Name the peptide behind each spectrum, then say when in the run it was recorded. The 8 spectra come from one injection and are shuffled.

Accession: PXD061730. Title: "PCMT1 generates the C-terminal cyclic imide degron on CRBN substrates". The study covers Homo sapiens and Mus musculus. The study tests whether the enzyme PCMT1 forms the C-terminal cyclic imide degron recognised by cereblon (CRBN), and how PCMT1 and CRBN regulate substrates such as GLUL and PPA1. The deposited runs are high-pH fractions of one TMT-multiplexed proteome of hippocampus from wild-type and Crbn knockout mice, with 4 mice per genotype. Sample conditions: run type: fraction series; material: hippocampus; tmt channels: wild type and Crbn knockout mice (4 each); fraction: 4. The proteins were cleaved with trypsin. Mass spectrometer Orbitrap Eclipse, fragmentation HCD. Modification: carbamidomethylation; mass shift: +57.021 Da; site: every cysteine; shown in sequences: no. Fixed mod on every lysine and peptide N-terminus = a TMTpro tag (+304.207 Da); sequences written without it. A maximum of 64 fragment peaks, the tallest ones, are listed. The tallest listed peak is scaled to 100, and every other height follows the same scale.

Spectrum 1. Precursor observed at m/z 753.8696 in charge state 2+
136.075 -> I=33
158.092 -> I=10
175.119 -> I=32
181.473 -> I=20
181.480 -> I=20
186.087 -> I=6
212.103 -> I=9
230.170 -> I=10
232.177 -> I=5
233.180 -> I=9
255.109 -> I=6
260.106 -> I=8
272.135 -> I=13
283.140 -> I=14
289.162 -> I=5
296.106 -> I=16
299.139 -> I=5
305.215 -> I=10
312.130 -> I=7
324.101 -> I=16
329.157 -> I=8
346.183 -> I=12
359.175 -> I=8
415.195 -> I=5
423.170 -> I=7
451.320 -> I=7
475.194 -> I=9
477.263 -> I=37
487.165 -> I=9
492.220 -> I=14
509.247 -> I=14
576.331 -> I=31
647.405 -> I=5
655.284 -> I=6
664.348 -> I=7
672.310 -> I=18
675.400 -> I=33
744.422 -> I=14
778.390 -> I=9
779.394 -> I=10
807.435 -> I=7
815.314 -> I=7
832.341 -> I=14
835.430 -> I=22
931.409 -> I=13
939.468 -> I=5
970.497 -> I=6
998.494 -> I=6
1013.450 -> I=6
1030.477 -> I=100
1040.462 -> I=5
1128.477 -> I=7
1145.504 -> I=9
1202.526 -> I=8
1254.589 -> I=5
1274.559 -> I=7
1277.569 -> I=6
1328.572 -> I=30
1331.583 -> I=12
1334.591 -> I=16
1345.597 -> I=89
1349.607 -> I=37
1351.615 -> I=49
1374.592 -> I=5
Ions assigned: 136.075: Imm-Y, 158.092: y1-NH3, 175.119: y1, 260.106: int(VC), 272.135: y2-NH3, 289.162: y2, 296.106: int(CY-CO), 305.215: whole tag, 324.101: int(CY), 329.157: y3-NH3, 346.183: y3, 359.175: int(VVC), 423.170: int(VCY), 477.263: b2, 487.165: int(CYY), 492.220: y4-NH3, 509.247: y4, 576.331: b3, 647.405: a4, 655.284: y5-NH3, 672.310: y5, 675.400: b4, 807.435: a5, 815.314: y6-NH3, 832.341: y6, 835.430: b5, 931.409: y7, 970.497: a6, 998.494: b6, 1013.450: y8-NH3, 1030.477: y8, 1128.477: y9-NH3, 1145.504: y9
Best hit: GDVVCYYGNR
Estimated probability: 99%
Runners-up: -
Elution time: 78.6 minutes

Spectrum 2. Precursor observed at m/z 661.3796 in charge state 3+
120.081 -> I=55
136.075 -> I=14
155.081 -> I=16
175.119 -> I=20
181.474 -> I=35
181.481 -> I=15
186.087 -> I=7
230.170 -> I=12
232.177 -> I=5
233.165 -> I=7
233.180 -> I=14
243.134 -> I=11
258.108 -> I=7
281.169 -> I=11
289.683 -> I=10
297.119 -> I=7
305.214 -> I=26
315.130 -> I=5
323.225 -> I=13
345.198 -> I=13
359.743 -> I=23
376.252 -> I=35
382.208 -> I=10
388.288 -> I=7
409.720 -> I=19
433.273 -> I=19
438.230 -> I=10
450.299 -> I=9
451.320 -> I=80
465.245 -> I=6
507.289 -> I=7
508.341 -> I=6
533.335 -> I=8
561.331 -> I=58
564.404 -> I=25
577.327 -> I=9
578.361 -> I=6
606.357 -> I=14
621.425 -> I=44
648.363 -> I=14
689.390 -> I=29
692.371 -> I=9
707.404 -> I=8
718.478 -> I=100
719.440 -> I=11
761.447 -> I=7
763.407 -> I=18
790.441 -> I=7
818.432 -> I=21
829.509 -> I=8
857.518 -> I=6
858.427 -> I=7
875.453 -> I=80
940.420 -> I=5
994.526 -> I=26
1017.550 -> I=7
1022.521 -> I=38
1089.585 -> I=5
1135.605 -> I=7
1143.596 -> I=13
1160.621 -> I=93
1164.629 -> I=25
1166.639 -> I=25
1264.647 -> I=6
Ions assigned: 120.081: Imm-F, 155.081: int(PG), 186.087: int(GQ), 243.134: int(LE), 258.108: int(QE), 297.119: int(QEG-H2O), 305.214: whole tag, 315.130: int(QEG), 359.743: y4++, 376.252: b1, 433.273: b2, 451.320: y1, 533.335: a3, 561.331: b3, 564.404: y2, 621.425: y3, 689.390: b4, 718.478: y4, 790.441: a5, 818.432: b5, 829.509: y5-H2O, 858.427: b6-NH3, 875.453: b6, 994.526: a7, 1022.521: b7, 1135.605: b8, 1264.647: b9
Best hit: AGQQEGFLEPGLK
Estimated probability: 99%
Runners-up: -
Elution time: 114.0 minutes

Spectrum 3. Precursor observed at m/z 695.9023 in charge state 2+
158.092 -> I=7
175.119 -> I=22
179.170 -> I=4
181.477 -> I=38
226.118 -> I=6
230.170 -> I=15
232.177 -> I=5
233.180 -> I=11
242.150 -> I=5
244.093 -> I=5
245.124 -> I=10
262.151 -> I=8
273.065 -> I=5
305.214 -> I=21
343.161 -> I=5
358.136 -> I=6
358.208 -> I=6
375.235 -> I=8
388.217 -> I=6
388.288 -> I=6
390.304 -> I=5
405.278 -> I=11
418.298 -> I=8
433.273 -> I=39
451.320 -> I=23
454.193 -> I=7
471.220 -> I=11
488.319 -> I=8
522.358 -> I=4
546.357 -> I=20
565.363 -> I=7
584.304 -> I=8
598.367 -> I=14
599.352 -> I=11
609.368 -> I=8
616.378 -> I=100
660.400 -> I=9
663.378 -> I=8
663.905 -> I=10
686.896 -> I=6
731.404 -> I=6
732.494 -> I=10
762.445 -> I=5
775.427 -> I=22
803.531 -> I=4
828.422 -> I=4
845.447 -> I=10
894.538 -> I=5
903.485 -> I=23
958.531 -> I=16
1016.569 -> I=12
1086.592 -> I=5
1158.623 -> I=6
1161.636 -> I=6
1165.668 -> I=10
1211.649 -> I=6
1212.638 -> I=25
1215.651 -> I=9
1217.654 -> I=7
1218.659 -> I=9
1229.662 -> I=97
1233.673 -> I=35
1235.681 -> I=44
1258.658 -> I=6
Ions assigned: 158.092: y1-NH3, 175.119: y1, 242.150: int(QL), 244.093: int(DQ), 245.124: y2-NH3, 262.151: y2, 305.214: whole tag, 343.161: int(LND), 358.136: int(NDQ), 358.208: y3-NH3, 375.235: y3, 405.278: a1, 433.273: b1, 471.220: int(LNDQ), 488.319: y4, 546.357: b2, 598.367: y5-H2O, 599.352: y5-NH3, 616.378: y5, 660.400: b3, 686.896: precursor-H2O++, 731.404: y6, 775.427: b4, 828.422: y7-NH3, 845.447: y7, 903.485: b5, 958.531: y8, 1016.569: b6
Best hit: QLNDQLISR
Estimated probability: 99%
Runners-up: -
Elution time: 84.9 minutes

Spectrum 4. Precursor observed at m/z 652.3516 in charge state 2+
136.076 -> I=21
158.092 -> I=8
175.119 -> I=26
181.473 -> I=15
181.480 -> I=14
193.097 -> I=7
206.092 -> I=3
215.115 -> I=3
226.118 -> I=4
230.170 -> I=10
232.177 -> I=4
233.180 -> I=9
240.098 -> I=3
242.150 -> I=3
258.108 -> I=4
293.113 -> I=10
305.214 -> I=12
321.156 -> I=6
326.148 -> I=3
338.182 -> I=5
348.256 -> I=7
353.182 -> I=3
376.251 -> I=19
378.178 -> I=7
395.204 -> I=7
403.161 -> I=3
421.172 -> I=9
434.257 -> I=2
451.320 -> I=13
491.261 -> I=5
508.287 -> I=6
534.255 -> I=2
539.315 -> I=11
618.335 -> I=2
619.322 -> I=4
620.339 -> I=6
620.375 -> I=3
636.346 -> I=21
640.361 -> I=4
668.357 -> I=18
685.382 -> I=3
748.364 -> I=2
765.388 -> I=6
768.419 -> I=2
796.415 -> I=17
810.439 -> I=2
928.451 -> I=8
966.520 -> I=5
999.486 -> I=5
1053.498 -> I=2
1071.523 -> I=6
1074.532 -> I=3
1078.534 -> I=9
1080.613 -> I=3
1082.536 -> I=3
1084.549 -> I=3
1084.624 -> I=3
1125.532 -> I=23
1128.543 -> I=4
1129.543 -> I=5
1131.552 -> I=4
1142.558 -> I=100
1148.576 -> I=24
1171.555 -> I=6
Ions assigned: 136.076: Imm-Y, 158.092: y1-NH3, 175.119: y1, 305.214: whole tag, 321.156: y2-NH3, 338.182: y2, 348.256: a1, 376.251: b1, 378.178: y3-NH3, 395.204: y3, 403.161: int(YEQ-H2O), 421.172: int(YEQ), 491.261: y4-NH3, 508.287: y4, 534.255: int(YEQL), 539.315: b2, 619.322: y5-NH3, 636.346: y5, 640.361: a3, 668.357: b3, 748.364: y6-NH3, 765.388: y6, 768.419: a4, 796.415: b4, 928.451: y7, 966.520: b6
Best hit: AYEQLGYR
Estimated probability: 99%
Runners-up: -
Elution time: 80.1 minutes

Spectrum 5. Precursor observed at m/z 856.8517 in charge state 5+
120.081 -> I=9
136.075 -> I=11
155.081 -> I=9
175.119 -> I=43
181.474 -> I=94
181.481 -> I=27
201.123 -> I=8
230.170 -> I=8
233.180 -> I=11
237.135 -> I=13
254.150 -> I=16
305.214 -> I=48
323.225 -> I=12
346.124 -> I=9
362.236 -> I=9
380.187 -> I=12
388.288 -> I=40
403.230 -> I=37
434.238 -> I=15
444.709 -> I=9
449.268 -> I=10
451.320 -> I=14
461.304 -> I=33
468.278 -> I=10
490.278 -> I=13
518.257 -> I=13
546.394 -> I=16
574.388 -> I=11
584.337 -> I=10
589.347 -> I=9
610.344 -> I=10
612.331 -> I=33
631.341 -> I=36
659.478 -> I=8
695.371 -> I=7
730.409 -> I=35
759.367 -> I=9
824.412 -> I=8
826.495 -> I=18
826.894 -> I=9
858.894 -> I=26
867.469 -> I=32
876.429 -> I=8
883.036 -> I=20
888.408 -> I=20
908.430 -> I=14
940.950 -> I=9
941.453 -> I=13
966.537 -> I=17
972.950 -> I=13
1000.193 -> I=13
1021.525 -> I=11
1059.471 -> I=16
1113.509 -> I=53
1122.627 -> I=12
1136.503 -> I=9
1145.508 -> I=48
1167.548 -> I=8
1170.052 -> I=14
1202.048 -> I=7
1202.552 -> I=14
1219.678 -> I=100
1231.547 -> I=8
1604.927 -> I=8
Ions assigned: 136.075: Imm-Y, 155.081: int(PG), 175.119: y1, 237.135: int(VH), 254.150: int(PGV), 305.214: whole tag, 346.124: int(TED), 362.236: b1, 403.230: y3, 434.238: y7++, 449.268: b2, 490.278: int(PGVVH), 518.257: y4, 546.394: int(LK), 584.337: a3, 589.347: int(PGVVHV), 610.344: y11++, 612.331: b3, 631.341: y5, 659.478: int(ILK), 695.371: b4-CH4SO, 730.409: y6, 759.367: b4, 824.412: b5-CH4SO, 826.495: y12++, 858.894: b12++, 867.469: y7, 883.036: y13++, 888.408: b5, 908.430: b13++, 966.537: y8, 972.950: b14++, 1122.627: y10, 1136.503: b17-H2O++, 1145.508: b17++, 1167.548: b8-CH4SO, 1202.048: b18++, 1202.552: b18++ 13C, 1219.678: y11, 1231.547: b8
Best hit: GSYM(ox)EVEDNRSQVETEDLILKPGVVHVIDIDR
Estimated probability: 99%
Runners-up: -
Elution time: 174.5 minutes

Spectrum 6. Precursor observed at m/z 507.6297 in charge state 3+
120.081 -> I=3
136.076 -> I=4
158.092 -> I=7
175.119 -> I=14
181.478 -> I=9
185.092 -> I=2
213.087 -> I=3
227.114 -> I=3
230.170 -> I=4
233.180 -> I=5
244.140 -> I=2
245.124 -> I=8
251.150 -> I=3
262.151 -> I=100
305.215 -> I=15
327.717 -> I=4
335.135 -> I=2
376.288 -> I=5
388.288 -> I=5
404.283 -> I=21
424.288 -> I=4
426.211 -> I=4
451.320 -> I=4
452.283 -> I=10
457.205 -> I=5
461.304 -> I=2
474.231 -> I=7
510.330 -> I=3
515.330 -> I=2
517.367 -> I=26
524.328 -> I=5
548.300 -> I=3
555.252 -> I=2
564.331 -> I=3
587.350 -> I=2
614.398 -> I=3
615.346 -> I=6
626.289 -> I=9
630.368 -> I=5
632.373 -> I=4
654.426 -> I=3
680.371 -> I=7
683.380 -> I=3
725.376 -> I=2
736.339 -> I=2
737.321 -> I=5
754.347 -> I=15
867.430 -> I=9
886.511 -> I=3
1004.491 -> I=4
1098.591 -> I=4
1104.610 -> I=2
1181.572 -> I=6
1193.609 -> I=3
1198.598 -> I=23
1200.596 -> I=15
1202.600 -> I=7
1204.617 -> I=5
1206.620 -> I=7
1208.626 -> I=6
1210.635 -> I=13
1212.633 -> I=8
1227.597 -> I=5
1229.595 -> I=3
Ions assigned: 120.081: Imm-F, 136.076: Imm-Y, 158.092: y1-NH3, 175.119: y1, 244.140: y2-H2O, 245.124: y2-NH3, 262.151: y2, 305.215: whole tag, 424.288: a1, 452.283: b1, 457.205: y4-NH3, 474.231: y4, 524.328: b3++, 587.350: a2, 615.346: b2, 630.368: b5++
Best hit: FYKPDSR
Estimated probability: 98%
Runners-up: -
Elution time: 86.1 minutes

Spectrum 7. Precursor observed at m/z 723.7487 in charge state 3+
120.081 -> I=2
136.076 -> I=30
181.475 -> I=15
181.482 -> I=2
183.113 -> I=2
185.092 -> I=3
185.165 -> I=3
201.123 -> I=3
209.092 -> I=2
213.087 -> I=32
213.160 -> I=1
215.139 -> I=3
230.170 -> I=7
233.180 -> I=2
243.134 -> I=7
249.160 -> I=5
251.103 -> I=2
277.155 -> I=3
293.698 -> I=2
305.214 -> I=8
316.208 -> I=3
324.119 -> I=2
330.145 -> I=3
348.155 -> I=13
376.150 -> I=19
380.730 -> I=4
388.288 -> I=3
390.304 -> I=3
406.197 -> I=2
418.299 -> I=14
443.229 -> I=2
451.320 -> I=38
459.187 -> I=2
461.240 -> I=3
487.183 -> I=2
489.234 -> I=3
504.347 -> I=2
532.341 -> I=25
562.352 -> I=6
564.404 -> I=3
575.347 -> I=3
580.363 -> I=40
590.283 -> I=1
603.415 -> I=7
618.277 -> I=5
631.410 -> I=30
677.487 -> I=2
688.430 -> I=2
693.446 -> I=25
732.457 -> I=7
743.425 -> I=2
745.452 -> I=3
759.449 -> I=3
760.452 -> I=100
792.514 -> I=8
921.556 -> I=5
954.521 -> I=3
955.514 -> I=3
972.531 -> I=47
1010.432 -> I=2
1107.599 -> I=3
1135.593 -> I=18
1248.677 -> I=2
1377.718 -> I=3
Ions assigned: 136.076: Imm-Y, 185.092: int(PD-CO), 185.165: int(VL-CO), 213.087: int(PD), 213.160: int(VL), 215.139: int(LE-CO), 243.134: int(LE), 249.160: int(YL-CO), 277.155: int(YL), 305.214: whole tag, 376.150: int(PDY), 390.304: a1, 406.197: int(YLE), 418.299: b1, 451.320: y1, 489.234: int(PDYL), 504.347: a2, 532.341: b2, 562.352: y2-H2O, 580.363: y2, 603.415: a3, 618.277: int(PDYLE), 631.410: b3, 693.446: y3, 732.457: a4, 743.425: b4-NH3, 760.452: b4, 792.514: y4, 921.556: y5, 954.521: b6-H2O, 972.531: b6, 1107.599: a7, 1135.593: b7, 1248.677: b8, 1377.718: b9
Best hit: LNVEPDYLEVLEK
Estimated probability: 99%
Runners-up: -
Elution time: 150.5 minutes

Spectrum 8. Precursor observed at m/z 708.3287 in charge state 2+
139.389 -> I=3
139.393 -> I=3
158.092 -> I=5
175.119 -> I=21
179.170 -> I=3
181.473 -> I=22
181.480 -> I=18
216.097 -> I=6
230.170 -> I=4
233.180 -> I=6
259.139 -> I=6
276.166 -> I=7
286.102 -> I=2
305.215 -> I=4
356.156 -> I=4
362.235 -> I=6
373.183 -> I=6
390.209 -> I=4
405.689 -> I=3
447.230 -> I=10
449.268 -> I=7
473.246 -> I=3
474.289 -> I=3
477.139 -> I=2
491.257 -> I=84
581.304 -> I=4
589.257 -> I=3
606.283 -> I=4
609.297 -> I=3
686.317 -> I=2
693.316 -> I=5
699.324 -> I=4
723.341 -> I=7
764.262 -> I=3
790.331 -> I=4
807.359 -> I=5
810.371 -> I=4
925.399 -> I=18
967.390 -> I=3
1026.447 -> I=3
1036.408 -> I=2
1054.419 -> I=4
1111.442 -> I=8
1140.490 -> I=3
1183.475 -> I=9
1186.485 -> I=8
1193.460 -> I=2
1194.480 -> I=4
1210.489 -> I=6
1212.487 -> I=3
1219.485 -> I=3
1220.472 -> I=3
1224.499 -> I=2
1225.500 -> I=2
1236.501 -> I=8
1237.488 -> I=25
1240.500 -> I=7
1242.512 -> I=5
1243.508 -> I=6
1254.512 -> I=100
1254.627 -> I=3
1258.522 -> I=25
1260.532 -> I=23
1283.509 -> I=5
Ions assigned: 158.092: y1-NH3, 175.119: y1, 259.139: y2-NH3, 276.166: y2, 305.215: whole tag, 362.235: b1, 373.183: y3-NH3, 390.209: y3, 449.268: b2, 473.246: y4-H2O, 477.139: int(CNSD), 491.257: y4, 581.304: a3, 589.257: y5-NH3, 606.283: y5, 609.297: b3, 693.316: y6, 699.324: precursor-H2O++, 723.341: b4, 790.331: y7-NH3, 807.359: y7, 810.371: b5, 925.399: b6, 967.390: y8, 1026.447: b7, 1036.408: y9-H2O, 1054.419: y9, 1140.490: b8
Best hit: GSCNSDTNTR
Estimated probability: 99%
Runners-up: -
Elution time: 29.2 minutes